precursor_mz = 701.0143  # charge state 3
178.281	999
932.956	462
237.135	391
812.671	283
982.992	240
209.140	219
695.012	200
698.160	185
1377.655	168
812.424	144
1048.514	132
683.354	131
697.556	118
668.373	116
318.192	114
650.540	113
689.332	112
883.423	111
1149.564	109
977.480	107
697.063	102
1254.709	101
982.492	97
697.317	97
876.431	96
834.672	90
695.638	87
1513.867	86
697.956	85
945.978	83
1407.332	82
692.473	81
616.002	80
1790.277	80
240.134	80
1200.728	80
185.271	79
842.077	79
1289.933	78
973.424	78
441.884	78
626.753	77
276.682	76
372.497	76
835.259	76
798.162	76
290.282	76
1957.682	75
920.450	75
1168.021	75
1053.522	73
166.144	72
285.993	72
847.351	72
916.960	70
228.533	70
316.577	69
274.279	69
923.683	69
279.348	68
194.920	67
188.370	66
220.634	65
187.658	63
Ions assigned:
209.140 → a2
237.135 → b2
318.192 → b3-H2O
689.332 → y13²⁺
695.012 → precursor-H2O³⁺
876.431 → y8
883.423 → y16²⁺
932.956 → y17²⁺
977.480 → y9
982.492 → y18²⁺
1048.514 → y10
1053.522 → b9
1149.564 → y11
1377.655 → y13
Proposed sequence: HVVMEKPMTATAEEGETLK
Assignment confidence: 90%
Modified residues: none
Matched intensity: 30%
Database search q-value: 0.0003
Protein match: scyllo-inositol 2-dehydrogenase (NADP(+)) IolW (iolW, O32223)
Observed mass: 2100.021 Da
Order taken from the database: M4-K6, P7-M8, A12-K19

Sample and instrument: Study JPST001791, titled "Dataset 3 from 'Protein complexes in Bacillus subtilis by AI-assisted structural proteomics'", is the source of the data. The sample was obtained from Bacillus subtilis subsp. subtilis str. 168. Conditions of this sample: strain: 168; material: cells, soluble proteome; treatment: in-cell crosslinking with DSSO; extract: crosslinked peptides enriched by cation exchange and size exclusion chromatography. Protease used: trypsin. MS used: Orbitrap Fusion Lumos.